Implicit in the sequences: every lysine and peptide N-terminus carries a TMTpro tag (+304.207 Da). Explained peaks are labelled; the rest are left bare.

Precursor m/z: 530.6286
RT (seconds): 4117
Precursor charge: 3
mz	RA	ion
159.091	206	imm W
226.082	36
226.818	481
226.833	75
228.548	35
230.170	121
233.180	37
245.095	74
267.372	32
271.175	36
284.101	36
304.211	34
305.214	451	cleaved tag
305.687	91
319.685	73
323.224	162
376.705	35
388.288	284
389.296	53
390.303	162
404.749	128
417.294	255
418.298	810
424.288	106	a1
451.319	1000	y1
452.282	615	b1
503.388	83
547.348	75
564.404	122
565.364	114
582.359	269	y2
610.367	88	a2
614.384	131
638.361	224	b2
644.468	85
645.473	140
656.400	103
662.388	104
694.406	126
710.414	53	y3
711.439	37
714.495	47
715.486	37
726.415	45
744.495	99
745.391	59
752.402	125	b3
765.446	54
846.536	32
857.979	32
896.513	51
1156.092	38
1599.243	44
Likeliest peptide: FWNQQMK
ID confidence: firm
Other candidates: -
Mods: only the fixed ones | Matched intensity: 40% | Bonds covered: 6 of 6 | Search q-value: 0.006

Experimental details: The sample was digested using trypsin. Acquisition was done on Orbitrap Fusion Lumos.